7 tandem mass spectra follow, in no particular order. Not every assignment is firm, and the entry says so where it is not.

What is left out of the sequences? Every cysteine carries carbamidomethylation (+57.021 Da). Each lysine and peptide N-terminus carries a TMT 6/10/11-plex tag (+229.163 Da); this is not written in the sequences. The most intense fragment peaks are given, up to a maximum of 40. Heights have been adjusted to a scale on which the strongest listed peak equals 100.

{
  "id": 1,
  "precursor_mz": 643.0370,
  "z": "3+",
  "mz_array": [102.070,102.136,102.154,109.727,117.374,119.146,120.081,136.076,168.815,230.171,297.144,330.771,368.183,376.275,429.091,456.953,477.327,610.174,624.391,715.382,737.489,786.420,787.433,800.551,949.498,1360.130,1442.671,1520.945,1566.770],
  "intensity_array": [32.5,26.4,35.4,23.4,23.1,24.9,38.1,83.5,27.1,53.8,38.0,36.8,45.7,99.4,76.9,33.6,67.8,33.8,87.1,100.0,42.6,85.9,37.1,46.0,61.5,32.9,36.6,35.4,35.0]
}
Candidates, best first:
* EIQDAYLQLFTK	0.99
Modified residues: only the fixed ones; Monoisotopic mass: 1926.0868 Da; Backbone bonds with an ion: 5 of 11; Observed mass: 1926.089 Da
Explained peaks: 120.081 [immonium F], 136.076 [immonium Y], 230.171 [tag ion], 376.275 [y1+], 477.327 [y2+], 624.391 [y3+], 715.382 [b4+], 786.420 [b5+]

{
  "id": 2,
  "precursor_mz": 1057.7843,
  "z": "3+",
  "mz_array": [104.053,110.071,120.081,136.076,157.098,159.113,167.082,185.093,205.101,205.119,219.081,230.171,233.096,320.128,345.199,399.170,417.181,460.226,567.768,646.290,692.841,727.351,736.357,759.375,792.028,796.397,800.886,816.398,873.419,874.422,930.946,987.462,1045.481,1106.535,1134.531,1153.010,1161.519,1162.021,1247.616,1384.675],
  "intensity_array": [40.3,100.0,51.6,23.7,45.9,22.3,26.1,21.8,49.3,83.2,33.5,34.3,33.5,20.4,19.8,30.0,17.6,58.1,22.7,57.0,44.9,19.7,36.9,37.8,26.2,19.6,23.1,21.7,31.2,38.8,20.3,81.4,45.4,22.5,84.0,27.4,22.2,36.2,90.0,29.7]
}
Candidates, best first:
* DDGELGGNFLHSFQNDNYS[Phospho]PSMTMSV	0.80
* DDGELGGNFLHSFQNDNYSPS[Phospho]MTMSV	0.15
Observed mass: 3170.331 Da
Explained peaks (first sequence): 104.053 [immonium M], 110.071 [immonium H], 120.081 [immonium F], 136.076 [immonium Y], 157.098 [PS-CO internal], 167.082 [PS-H2O internal], 185.093 [PS internal], 205.101 [MT-CO internal], 205.119 [y2+], 219.081 [SM internal], 230.171 [tag ion], 233.096 [MT internal], 320.128 [SMT internal], 345.199 [b1+], 417.181 [PSMT internal], 460.226 [b2+], 646.290 [b4+], 692.841 [b11++], 727.351 [b12-H2O++], 736.357 [b12++], 759.375 [b5+], 800.886 [b13-H2O++], 816.398 [b6+], 873.419 [b7+], 930.946 [b15++], 987.462 [b8+], 1045.481 [b17++], 1106.535 [a9+], 1134.531 [b9+], 1161.519 [b19-H3PO4++], 1162.021 [b19-H3PO4++ 13C], 1247.616 [b10+], 1384.675 [b11+]

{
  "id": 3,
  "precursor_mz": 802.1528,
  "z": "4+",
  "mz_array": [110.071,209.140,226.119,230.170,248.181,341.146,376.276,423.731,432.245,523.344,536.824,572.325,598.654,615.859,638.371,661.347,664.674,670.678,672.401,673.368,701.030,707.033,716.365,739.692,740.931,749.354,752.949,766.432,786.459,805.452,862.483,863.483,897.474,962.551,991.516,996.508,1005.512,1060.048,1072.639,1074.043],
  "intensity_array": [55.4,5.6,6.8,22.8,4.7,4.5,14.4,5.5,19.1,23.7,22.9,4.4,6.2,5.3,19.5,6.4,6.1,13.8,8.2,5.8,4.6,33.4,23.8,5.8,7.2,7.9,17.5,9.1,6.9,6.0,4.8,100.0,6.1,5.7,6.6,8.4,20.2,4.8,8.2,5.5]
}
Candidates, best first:
* KEIQNGTLHES[Phospho]DSEHVPQDFK	0.35
* KEIQNGTLHESDS[Phospho]EHVPQDFK	0.35
* KEIQNGT[Phospho]LHESDSEHVPQDFK	0.15
Observed mass: 3204.582 Da
Explained peaks (first sequence): 110.071 [immonium H], 226.119 [PQ internal], 230.170 [tag ion], 341.146 [PQD internal], 376.276 [y1+], 423.731 [y5-NH3++], 432.245 [y5++], 523.344 [y2+], 638.371 [y3+], 766.432 [y4+], 863.483 [y5+], 962.551 [y6+]

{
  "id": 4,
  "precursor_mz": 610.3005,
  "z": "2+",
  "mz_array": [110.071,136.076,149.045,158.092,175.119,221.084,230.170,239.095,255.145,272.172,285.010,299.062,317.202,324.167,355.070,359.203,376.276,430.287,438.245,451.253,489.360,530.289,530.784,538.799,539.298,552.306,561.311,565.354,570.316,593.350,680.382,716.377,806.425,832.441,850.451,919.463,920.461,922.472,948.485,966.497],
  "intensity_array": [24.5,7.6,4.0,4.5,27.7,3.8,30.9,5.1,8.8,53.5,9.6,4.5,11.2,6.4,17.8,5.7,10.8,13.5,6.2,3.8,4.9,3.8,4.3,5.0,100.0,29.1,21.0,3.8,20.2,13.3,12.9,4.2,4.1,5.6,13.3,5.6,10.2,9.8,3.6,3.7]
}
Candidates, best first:
* SLYSTS[Phospho]PR	0.75
* SLYST[Phospho]SPR	0.20
Observed mass: 1218.586 Da
Explained peaks (first sequence): 136.076 [immonium Y], 158.092 [y1-NH3+], 175.119 [y1+], 230.170 [tag ion], 255.145 [y2-NH3+], 272.172 [y2+], 317.202 [b1+], 430.287 [b2+], 561.311 [p-H3PO4++], 565.354 [a3+], 593.350 [b3+], 680.382 [b4+], 850.451 [b6-H3PO4+]

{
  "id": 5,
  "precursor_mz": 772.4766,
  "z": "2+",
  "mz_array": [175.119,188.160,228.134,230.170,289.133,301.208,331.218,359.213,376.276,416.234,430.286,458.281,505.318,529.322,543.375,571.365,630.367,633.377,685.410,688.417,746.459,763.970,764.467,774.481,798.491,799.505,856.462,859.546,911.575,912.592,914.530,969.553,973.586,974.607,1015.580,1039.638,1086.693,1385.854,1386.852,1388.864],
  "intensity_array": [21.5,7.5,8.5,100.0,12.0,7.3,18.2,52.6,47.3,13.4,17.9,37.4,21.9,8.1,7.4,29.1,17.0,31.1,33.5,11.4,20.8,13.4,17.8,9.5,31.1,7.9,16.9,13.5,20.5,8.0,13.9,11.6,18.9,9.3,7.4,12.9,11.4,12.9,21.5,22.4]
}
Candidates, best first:
* EVLNLLQEK	0.99
Modified residues: only the fixed ones; Monoisotopic mass: 1542.9387 Da; Backbone bonds with an ion: 8 of 8; Observed mass: 1542.939 Da
Explained peaks: 228.134 [LN internal], 230.170 [tag ion], 331.218 [a1+], 359.213 [b1+], 376.276 [y1+], 430.286 [a2+], 458.281 [b2+], 505.318 [y2+], 543.375 [a3+], 571.365 [b3+], 633.377 [y3+], 685.410 [b4+], 746.459 [y4+], 763.970 [p-NH3++], 764.467 [p-NH3++ 13C], 798.491 [b5+], 859.546 [y5+], 911.575 [b6+], 973.586 [y6+], 1039.638 [b7+]

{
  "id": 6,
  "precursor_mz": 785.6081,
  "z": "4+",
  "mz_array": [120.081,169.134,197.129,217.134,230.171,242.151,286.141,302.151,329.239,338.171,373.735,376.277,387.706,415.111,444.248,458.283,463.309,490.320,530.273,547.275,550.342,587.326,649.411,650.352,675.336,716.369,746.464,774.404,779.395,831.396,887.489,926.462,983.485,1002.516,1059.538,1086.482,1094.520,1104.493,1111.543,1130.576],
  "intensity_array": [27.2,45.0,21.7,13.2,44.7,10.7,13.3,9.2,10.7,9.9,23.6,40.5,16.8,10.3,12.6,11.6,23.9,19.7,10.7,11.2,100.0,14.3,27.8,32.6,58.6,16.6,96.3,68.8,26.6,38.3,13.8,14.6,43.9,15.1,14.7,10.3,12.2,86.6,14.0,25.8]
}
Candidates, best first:
* VEEEDTGDPFGFDS[Phospho]DDESLPVSSK	0.45
* VEEEDTGDPFGFDSDDES[Phospho]LPVSSK	0.40
Observed mass: 3138.403 Da
Explained peaks (first sequence): 120.081 [immonium F], 169.134 [PV-CO internal], 197.129 [PV internal], 230.171 [tag ion], 302.151 [PFG internal], 329.239 [b1+], 373.735 [y5++], 376.277 [y1+], 458.283 [b2+], 463.309 [y2+], 550.342 [y3+], 587.326 [b3+], 649.411 [y4+], 716.369 [b4+], 746.464 [y5+], 831.396 [b5+], 1086.482 [b8-H2O+], 1104.493 [b8+]

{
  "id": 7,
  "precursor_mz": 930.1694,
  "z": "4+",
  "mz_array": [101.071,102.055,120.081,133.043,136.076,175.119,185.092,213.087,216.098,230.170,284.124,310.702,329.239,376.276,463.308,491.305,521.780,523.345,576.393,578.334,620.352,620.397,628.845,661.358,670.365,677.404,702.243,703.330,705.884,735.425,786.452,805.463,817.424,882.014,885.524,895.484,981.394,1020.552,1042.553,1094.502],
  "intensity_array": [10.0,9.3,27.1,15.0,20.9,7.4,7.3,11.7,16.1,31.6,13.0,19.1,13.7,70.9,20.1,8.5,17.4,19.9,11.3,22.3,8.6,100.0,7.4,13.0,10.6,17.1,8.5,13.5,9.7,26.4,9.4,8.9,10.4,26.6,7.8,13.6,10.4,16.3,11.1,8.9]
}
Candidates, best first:
* M[Oxidation]QES[Phospho]PTLSQQSYNFDPDACEESLDPFK	0.55
Observed mass: 3716.648 Da
Explained peaks: 101.071 [immonium Q], 102.055 [immonium E], 120.081 [immonium F], 133.043 [immonium C(cam)], 136.076 [immonium Y], 185.092 [DP-CO internal], 213.087 [DP internal], 216.098 [SQ internal], 230.170 [tag ion], 284.124 [PDA internal], 310.702 [y3++], 376.276 [y1+], 523.345 [y2+], 620.397 [y3+], 702.243 [PDACEE internal], 703.330 [b4-H3PO4+], 735.425 [y4+], 981.394 [b6-H2O+]

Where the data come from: The sample originates from Rattus norvegicus. Protein digestion was performed with trypsin. The spectra were recorded on LTQ Orbitrap Elite.